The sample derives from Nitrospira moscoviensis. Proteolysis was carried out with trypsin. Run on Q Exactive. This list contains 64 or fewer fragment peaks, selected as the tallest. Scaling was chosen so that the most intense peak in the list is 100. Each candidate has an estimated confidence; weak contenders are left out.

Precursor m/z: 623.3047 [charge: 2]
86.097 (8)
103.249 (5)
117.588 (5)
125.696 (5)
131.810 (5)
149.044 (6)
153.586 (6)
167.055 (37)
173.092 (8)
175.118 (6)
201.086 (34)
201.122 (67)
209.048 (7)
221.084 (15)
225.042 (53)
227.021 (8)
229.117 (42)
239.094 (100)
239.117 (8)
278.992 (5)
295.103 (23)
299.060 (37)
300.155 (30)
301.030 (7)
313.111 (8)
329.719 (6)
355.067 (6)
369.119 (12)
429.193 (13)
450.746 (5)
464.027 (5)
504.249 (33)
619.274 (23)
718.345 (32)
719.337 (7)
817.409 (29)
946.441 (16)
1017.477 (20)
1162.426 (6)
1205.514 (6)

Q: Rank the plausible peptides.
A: DIAEVVDSQNR
Estimated confidence: 99%

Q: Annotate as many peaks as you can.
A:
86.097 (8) imm L/I
103.249 (5) none
117.588 (5) none
125.696 (5) none
131.810 (5) none
149.044 (6) none
153.586 (6) none
167.055 (37) none
173.092 (8) internal AE-CO
175.118 (6) y1
201.086 (34) internal AE
201.122 (67) a2
209.048 (7) none
221.084 (15) none
225.042 (53) none
227.021 (8) none
229.117 (42) b2
239.094 (100) none
239.117 (8) none
278.992 (5) none
295.103 (23) none
299.060 (37) none
300.155 (30) b3
301.030 (7) none
313.111 (8) none
329.719 (6) none
355.067 (6) none
369.119 (12) none
429.193 (13) b4
450.746 (5) none
464.027 (5) none
504.249 (33) y4
619.274 (23) y5
718.345 (32) y6
719.337 (7) none
817.409 (29) y7
946.441 (16) y8
1017.477 (20) y9
1162.426 (6) none
1205.514 (6) none